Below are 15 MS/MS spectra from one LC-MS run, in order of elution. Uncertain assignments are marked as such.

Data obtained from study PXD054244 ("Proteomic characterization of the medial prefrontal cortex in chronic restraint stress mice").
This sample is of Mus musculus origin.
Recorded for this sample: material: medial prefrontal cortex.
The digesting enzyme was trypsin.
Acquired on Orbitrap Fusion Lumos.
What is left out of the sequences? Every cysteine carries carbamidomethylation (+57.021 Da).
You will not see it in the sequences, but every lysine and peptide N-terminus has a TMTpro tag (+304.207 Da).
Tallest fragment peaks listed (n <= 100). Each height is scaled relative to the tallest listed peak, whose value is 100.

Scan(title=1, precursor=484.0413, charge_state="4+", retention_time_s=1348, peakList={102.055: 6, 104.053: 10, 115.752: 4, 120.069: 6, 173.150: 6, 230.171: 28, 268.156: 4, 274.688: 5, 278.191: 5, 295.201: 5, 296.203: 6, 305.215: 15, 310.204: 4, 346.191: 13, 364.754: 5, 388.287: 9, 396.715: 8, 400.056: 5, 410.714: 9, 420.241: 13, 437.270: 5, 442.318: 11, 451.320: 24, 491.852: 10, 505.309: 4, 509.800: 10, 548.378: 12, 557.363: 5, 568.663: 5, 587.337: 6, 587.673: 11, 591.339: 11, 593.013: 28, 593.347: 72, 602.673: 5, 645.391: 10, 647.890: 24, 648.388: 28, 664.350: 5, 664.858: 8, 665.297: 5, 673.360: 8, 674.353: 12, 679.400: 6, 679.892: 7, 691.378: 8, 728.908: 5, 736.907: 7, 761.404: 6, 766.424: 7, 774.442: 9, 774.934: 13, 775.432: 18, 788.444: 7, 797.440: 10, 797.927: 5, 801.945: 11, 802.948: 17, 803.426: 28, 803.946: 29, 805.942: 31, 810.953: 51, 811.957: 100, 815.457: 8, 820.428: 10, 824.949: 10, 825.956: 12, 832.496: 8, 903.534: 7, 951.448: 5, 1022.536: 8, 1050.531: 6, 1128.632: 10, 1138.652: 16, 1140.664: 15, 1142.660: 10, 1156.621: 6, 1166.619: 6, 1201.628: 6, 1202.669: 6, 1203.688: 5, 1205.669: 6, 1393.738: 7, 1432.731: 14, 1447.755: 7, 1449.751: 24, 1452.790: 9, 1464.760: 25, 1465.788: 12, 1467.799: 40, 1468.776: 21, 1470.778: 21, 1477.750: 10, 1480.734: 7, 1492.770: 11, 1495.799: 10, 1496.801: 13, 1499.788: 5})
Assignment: DRDEMVKK, fairly confident, 90%
Calculated monoisotopic mass: 1932.1284 Da; Precursor error: +4.0 ppm; Share of listed intensity explained: 16%; Cleavages seen: 7 of 7; From protein: Plasma membrane calcium-transporting ATPase 2 (Atp2b2, Q9R0K7)
Fragment annotation: 102.06: imm. E, 104.05: imm. M, 305.22: intact tag, 346.19: b3++, 410.71: b4++, 420.24: b1, 442.32: y2++, 451.32: y1, 491.85: y3++, 505.31: y7+++, 557.36: y4++, 673.36: b3-H2O, 674.35: b3-NH3, 679.40: y6++, 691.38: b3, 820.43: b4, 951.45: b5, 1022.54: a6, 1050.53: b6, 1465.79: b7-NH3

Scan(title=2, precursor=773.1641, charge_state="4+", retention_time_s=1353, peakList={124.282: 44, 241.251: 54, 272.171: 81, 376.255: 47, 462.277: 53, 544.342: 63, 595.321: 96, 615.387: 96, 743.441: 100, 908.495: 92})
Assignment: APAAQPPAEHGPPPPRPAPGPAEPPEPR, fairly confident, 90%
Calculated monoisotopic mass: 3088.6167 Da; Precursor error: +3.4 ppm; Share of listed intensity explained: 79%; Cleavages seen: 7 of 27
Fragment annotation: 272.17: y2, 376.26: b1, 544.34: b3, 595.32: y5, 615.39: b4, 743.44: b5, 908.50: y18++

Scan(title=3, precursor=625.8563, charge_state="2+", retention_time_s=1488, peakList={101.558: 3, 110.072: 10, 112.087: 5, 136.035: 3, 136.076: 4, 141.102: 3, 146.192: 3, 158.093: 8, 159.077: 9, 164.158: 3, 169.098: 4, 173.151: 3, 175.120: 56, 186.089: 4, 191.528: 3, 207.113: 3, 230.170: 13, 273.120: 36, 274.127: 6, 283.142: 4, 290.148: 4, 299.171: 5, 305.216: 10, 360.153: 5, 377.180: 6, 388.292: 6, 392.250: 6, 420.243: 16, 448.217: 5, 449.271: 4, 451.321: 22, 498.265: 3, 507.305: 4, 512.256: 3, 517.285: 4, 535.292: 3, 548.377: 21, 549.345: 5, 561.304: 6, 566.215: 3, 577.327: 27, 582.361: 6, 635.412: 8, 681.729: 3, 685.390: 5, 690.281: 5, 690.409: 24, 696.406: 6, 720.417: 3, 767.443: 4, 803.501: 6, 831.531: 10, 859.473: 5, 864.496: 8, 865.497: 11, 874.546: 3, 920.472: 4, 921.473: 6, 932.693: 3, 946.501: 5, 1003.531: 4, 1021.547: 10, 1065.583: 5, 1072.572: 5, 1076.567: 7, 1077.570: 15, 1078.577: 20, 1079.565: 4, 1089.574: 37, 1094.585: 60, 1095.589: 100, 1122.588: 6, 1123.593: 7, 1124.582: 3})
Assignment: SGQILASDR, confident, 99%
Calculated monoisotopic mass: 1249.6951 Da; Precursor error: +2.4 ppm; Share of listed intensity explained: 30%; Cleavages seen: 8 of 8; From protein: Membrane-associated guanylate kinase, WW and PDZ domain-containing protein 3 (Magi3, Q9EQJ9)
Fragment annotation: 112.09: imm. R-NH3, 158.09: y1-NH3, 175.12: y1, 273.12: y2-NH3, 290.15: y2, 299.17: internal GQI, 305.22: intact tag, 360.15: y3-NH3, 377.18: y3, 392.25: b1, 448.22: y4, 449.27: b2, 549.35: a3, 561.30: y5, 577.33: b3, 690.41: b4, 803.50: b5, 859.47: y8, 874.55: b6

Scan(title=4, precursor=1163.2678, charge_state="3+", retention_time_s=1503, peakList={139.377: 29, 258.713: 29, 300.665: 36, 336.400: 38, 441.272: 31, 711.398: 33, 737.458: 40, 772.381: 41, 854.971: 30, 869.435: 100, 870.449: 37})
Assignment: AKDQPDGTSLSPAQSPSQSQPPAACTPR, tentative, 60% or other, tentative, 40%
Fragment annotation: 711.40: b8++, 772.38: y7, 854.97: b11++, 869.44: y8

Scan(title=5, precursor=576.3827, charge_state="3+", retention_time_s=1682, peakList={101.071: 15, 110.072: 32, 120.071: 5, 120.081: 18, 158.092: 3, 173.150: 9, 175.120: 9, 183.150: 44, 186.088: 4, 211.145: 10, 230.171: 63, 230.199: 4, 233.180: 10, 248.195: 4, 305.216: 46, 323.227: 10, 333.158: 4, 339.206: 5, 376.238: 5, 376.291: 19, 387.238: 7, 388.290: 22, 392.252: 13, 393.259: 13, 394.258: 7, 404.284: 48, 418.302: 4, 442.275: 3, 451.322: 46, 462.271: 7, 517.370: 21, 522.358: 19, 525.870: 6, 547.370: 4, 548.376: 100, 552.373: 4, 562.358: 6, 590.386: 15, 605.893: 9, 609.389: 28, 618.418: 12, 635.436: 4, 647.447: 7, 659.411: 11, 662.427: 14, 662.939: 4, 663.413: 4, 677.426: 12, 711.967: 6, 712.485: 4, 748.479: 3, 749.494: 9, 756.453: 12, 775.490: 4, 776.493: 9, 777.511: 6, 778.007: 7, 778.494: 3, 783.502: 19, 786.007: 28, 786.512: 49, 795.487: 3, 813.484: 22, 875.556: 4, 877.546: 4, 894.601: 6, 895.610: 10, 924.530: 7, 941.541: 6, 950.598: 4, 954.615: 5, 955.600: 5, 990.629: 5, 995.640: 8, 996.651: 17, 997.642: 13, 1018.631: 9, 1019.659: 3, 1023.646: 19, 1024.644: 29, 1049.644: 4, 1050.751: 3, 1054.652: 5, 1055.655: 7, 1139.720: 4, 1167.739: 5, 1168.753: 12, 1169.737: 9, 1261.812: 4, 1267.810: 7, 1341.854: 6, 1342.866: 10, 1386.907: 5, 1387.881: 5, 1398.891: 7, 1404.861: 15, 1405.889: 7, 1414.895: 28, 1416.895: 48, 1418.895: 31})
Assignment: VLTKEPK, confident, 99%
Calculated monoisotopic mass: 1726.1174 Da; Precursor error: +5.1 ppm; Share of listed intensity explained: 28%; Cleavages seen: 6 of 6
Fragment annotation: 305.22: intact tag, 376.29: a1, 404.28: b1, 451.32: y1, 517.37: b2, 525.87: b4++, 548.38: y2, 590.39: b5++, 605.89: y5++, 618.42: b3, 647.45: internal LTK, 659.41: y3-H2O, 662.43: y6++, 677.43: y3, 776.49: internal LTKE

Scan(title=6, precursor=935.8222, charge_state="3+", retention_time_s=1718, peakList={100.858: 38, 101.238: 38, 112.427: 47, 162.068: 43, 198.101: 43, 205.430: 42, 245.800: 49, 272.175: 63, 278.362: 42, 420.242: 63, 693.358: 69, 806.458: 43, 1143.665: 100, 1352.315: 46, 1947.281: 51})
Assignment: DICIGNQSNPCVPNNKNPR, tentative, 60% or other, tentative, 40%
Fragment annotation: 272.18: y2, 420.24: b1, 693.36: b3, 1143.67: y7

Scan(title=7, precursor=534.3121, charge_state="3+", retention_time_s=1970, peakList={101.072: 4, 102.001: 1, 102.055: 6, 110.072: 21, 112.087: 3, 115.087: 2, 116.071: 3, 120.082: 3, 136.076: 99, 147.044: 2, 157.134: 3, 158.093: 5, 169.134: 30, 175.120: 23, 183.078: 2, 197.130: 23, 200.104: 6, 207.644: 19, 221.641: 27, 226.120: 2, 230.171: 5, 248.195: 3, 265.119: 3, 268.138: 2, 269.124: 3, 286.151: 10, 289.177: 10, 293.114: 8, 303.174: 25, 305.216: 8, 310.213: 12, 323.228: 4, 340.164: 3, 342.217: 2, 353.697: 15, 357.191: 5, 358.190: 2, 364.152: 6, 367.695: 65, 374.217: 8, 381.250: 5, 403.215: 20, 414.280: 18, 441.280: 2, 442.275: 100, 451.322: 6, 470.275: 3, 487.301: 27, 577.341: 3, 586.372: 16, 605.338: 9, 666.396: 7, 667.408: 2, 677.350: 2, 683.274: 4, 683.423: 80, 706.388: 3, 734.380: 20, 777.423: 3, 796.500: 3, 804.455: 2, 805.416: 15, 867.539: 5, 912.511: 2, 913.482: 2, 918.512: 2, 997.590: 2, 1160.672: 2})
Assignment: HYEAIPVLAQR, confident, 99%
Calculated monoisotopic mass: 1599.9058 Da; Precursor error: +5.4 ppm; Share of listed intensity explained: 87%; Cleavages seen: 10 of 10; From protein: Double zinc ribbon and ankyrin repeat-containing protein 1 (Dzank1, Q8C008)
Fragment annotation: 101.07: imm. Q, 102.06: imm. E, 110.07: imm. H, 112.09: imm. R-NH3, 136.08: imm. Y, 158.09: y1-NH3, 169.13: internal PV-CO, 175.12: y1, 197.13: internal PV, 200.10: internal AQ, 221.64: b1++, 265.12: internal YE-CO, 286.15: y2-NH3, 293.11: internal YE, 303.17: y2, 305.22: intact tag, 310.21: internal IPV, 342.22: y6++, 357.19: y3-NH3, 364.15: internal YEA, 367.70: b3++, 374.22: y3, 381.25: internal AIPV, 403.22: b4++, 414.28: a1, 442.28: b1, 470.28: y4-NH3, 487.30: y4, 577.34: a2, 586.37: y5, 605.34: b2, 666.40: y6-NH3, 683.42: y6, 706.39: a3, 734.38: b3, 777.42: a4, 796.50: y7, 805.42: b4, 867.54: y8, 918.51: b5

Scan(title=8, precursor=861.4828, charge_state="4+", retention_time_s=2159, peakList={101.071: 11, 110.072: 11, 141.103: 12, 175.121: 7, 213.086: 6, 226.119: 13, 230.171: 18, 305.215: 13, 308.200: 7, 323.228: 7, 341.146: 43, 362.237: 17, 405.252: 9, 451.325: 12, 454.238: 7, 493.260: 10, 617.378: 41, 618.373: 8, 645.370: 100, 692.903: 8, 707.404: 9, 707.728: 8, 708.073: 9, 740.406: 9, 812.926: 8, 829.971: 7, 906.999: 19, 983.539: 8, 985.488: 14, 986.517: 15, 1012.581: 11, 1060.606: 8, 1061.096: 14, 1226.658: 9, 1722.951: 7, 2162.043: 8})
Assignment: GPWPQDLQPPPLPGHHKDEQEK, fairly confident, 90%
Calculated monoisotopic mass: 3441.8615 Da; Precursor error: +11.8 ppm; Share of listed intensity explained: 67%; Cleavages seen: 9 of 21; From protein: Spectrin beta chain (Sptb, Q3UGX2)
Fragment annotation: 101.07: imm. Q, 110.07: imm. H, 226.12: internal PQ, 305.22: intact tag, 308.20: internal PPL, 341.15: internal PQD, 362.24: b1, 405.25: internal PPPL, 451.33: y1, 617.38: a3, 645.37: b3, 692.90: y6++, 707.40: y13+++, 829.97: y8++, 907.00: y10++, 985.49: b6, 1060.61: y13++, 1226.66: b8

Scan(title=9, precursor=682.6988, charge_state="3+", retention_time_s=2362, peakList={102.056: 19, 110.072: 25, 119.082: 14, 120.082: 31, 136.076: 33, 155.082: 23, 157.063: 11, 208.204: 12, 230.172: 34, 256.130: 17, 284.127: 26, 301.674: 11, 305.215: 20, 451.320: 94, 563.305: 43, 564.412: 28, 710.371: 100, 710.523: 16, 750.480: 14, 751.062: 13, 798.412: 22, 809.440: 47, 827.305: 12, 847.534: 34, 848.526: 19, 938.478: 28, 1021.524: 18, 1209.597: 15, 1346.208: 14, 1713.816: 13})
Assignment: EEFVETCPGELK, confident, 99%
Calculated monoisotopic mass: 2045.0636 Da; Precursor error: +5.3 ppm; Share of listed intensity explained: 68%; Cleavages seen: 8 of 11; From protein: Microtubule-associated protein 2 (Map2, P20357)
Fragment annotation: 102.06: imm. E, 120.08: imm. F, 155.08: internal PG, 284.13: internal PGE, 305.22: intact tag, 451.32: y1, 563.31: b2, 564.41: y2, 710.37: b3, 750.48: y4, 798.41: y11-NH3++, 809.44: b4, 847.53: y5, 938.48: b5, 1021.52: b6-H2O

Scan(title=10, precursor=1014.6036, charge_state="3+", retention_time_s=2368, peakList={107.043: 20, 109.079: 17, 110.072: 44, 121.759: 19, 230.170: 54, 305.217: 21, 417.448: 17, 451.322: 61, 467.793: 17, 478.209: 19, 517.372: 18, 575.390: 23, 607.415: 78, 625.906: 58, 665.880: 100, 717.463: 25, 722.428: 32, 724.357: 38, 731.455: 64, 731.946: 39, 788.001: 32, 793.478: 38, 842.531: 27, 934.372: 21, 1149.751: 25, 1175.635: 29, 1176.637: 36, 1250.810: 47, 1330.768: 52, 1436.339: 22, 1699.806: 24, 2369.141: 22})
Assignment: LKGELTPNLHPPETIADGVK, fairly confident, 90%
Calculated monoisotopic mass: 3040.7743 Da; Precursor error: +4.8 ppm; Share of listed intensity explained: 59%; Cleavages seen: 9 of 19; From protein: Serine racemase (Srr, Q9QZX7)
Fragment annotation: 110.07: imm. H, 305.22: intact tag, 451.32: y1, 575.39: b5++, 607.42: y3, 625.91: b6++, 665.88: y10++, 722.43: y4, 731.46: b8++, 788.00: b9++, 793.48: y5, 1149.75: b5, 1250.81: b6, 1330.77: y10

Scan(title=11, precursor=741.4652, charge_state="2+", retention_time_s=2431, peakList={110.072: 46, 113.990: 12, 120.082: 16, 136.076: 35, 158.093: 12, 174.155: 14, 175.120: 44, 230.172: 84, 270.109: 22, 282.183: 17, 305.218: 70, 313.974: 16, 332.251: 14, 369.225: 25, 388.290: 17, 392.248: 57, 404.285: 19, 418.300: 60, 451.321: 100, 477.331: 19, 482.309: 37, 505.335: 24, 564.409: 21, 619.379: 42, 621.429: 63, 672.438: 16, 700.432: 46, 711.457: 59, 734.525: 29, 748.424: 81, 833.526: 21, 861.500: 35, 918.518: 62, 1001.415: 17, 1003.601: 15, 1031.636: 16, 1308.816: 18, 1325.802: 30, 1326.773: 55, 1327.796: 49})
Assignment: SLNELGIK, confident, 99%
Calculated monoisotopic mass: 1480.9110 Da; Precursor error: +3.3 ppm; Share of listed intensity explained: 42%; Cleavages seen: 7 of 7; From protein: Protein cordon-bleu (Cobl, Q5NBX1)
Fragment annotation: 305.22: intact tag, 392.25: b1, 451.32: y1, 477.33: a2, 505.34: b2, 564.41: y2, 619.38: b3, 621.43: y3, 734.53: y4, 748.42: b4, 861.50: b5, 918.52: b6

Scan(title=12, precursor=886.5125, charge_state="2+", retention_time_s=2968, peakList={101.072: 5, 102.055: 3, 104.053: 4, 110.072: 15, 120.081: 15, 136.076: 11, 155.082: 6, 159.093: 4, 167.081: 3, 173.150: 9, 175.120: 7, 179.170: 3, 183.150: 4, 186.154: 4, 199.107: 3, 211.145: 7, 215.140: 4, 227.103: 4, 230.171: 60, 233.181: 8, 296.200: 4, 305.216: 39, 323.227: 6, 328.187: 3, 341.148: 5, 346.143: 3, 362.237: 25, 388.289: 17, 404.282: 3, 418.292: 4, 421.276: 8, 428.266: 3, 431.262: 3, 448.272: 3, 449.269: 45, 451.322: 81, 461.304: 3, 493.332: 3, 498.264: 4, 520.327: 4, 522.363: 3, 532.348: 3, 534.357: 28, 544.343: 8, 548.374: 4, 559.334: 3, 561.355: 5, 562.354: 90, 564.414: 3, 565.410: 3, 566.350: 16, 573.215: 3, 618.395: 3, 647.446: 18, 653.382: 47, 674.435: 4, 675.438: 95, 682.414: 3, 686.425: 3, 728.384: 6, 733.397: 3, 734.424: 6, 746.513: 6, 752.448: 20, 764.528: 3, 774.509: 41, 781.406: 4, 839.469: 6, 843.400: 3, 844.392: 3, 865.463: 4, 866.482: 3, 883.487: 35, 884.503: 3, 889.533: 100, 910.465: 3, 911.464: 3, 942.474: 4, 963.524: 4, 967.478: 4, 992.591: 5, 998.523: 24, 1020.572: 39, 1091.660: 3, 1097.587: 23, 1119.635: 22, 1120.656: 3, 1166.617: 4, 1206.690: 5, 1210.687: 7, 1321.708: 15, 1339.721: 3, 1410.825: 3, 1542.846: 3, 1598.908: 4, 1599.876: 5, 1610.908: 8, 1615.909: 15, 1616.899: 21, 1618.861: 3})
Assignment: GSLIVDMVSDK, confident, 99%
Calculated monoisotopic mass: 1771.0047 Da; Precursor error: +3.3 ppm; Share of listed intensity explained: 67%; Cleavages seen: 10 of 10; From protein: Glutamate receptor ionotropic, NMDA 2A (Grin2a, P35436)
Fragment annotation: 104.05: imm. M, 305.22: intact tag, 328.19: internal IVD, 346.14: internal VDM, 362.24: b1, 421.28: a2, 431.26: b2-H2O, 449.27: b2, 451.32: y1, 534.36: a3, 544.34: b3-H2O, 562.35: b3, 566.35: y2, 647.45: a4, 653.38: y3, 675.44: b4, 746.51: a5, 752.45: y4, 774.51: b5, 883.49: y5, 889.53: b6, 998.52: y6, 1020.57: b7, 1097.59: y7, 1119.64: b8, 1206.69: b9, 1210.69: y8, 1321.71: b10

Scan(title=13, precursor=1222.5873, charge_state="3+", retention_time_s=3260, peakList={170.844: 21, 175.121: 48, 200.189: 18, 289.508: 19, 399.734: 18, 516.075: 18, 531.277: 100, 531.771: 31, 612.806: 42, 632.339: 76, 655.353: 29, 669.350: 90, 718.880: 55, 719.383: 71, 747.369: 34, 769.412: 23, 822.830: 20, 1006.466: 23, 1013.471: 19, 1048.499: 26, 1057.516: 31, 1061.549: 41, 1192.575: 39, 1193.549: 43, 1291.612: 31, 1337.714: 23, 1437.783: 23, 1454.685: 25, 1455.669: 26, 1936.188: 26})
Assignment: WRPSDDYLVVGCTDGSVYVWQMDTGALDR, fairly confident, 90%
Calculated monoisotopic mass: 3664.7251 Da; Precursor error: +4.1 ppm; Share of listed intensity explained: 63%; Cleavages seen: 10 of 28; From protein: WD repeat-containing protein 7 (Wdr7, Q920I9)
Fragment annotation: 175.12: y1, 531.28: b6++, 612.81: b7++, 632.34: y6, 669.35: b8++, 718.88: b9++, 719.38: b9++ isotope, 747.37: y7, 1006.47: y9, 1048.50: b16-NH3++, 1061.55: b6, 1291.61: y11, 1337.71: b8, 1454.69: y12

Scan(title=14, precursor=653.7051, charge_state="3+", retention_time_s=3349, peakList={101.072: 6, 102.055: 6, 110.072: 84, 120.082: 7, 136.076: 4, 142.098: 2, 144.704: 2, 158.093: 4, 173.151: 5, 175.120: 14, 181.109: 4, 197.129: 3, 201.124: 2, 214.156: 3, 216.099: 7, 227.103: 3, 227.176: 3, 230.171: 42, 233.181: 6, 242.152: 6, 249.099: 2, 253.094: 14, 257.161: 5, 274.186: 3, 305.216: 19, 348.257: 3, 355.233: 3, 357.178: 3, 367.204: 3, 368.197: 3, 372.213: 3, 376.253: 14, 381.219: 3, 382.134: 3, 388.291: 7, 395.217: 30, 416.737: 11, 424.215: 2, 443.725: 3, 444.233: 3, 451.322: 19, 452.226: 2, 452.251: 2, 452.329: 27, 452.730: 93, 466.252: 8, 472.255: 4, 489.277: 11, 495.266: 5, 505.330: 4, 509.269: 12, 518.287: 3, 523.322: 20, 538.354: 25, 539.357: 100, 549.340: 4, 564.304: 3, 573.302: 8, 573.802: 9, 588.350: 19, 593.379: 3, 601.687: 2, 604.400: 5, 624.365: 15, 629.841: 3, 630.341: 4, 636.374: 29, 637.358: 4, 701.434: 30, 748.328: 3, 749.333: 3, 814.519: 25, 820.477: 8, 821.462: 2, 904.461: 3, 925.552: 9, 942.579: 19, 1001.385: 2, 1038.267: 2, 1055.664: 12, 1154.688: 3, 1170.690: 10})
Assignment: AFEHDLQLLVSQVR, confident, 99%
Calculated monoisotopic mass: 1958.0910 Da; Precursor error: +1.3 ppm; Share of listed intensity explained: 59%; Cleavages seen: 11 of 13; From protein: Spectrin beta chain (Sptbn4, Q8VIE5)
Fragment annotation: 101.07: imm. Q, 102.06: imm. E, 110.07: imm. H, 120.08: imm. F, 158.09: y1-NH3, 175.12: y1, 214.16: internal LQ-CO, 216.10: internal SQ, 227.18: internal LL, 242.15: internal LQ, 253.09: internal HD, 257.16: y2-NH3, 274.19: y2, 305.22: intact tag, 348.26: a1, 355.23: internal LQL, 357.18: internal DLQ, 376.25: b1, 395.22: b4++, 443.73: b5-H2O++, 452.73: b5++, 472.26: y4-NH3, 489.28: y4, 509.27: b6++, 523.32: b2, 573.30: b7++, 573.80: b7++ isotope, 588.35: y5, 624.37: a3, 629.84: b8++, 630.34: b8++ isotope, 701.43: y6, 814.52: y7, 904.46: b5, 925.55: y8-NH3, 942.58: y8, 1055.66: y9, 1170.69: y10

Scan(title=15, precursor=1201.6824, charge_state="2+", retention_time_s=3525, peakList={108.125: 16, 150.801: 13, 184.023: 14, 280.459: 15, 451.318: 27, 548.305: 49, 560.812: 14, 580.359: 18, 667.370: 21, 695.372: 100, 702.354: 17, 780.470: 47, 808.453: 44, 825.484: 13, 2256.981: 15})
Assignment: NEFIPTNFEILSLEK, fairly confident, 90%
Calculated monoisotopic mass: 2401.3390 Da; Precursor error: +4.7 ppm; Share of listed intensity explained: 72%; Cleavages seen: 6 of 14; From protein: Insulin-degrading enzyme (Ide, Q9JHR7)
Fragment annotation: 451.32: y1, 548.31: b2, 580.36: y2, 667.37: a3, 695.37: b3, 780.47: y4, 808.45: b4